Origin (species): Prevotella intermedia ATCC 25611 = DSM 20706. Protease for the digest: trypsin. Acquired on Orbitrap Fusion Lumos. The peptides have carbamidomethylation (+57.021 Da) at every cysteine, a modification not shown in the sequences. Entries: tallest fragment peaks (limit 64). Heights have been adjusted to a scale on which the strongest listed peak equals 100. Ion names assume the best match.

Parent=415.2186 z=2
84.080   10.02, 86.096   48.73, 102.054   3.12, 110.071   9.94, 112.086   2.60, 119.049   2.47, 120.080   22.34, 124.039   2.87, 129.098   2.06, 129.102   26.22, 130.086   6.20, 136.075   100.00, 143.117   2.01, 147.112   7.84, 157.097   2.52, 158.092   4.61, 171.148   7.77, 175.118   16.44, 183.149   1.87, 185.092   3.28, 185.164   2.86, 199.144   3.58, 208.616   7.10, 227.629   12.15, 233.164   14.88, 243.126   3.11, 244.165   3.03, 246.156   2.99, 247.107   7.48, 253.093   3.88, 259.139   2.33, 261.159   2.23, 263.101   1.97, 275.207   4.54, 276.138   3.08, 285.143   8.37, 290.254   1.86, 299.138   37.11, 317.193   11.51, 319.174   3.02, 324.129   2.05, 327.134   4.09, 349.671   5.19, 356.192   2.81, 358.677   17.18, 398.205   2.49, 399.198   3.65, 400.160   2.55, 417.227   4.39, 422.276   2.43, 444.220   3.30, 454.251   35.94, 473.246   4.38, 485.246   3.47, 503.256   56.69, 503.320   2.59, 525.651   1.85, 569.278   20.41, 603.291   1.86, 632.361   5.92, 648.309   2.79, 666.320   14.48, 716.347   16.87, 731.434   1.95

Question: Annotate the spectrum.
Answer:
- imm(L/I), 86.096
- imm(H), 110.071
- imm(R-NH3), 112.086
- imm(F), 120.080
- y1-NH3+, 158.092
- y1+, 175.118
- y4++, 227.629
- a2+, 233.164
- y2+, 246.156
- b2+, 261.159
- y5-H2O++, 276.138
- y5++, 285.143
- y3+, 317.193
- DHA internal, 324.129
- y6-H2O++, 349.671
- y6++, 358.677
- FDH internal, 400.160
- y4+, 454.251
- y5+, 569.278
- y6+, 716.347

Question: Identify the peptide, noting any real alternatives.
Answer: {"IFDHAAR": "99%"}

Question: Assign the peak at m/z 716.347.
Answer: The ion y6+ accounts for m/z 716.347: the last 6 residues (FDHAAR), charge 1+.

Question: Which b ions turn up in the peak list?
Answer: b2.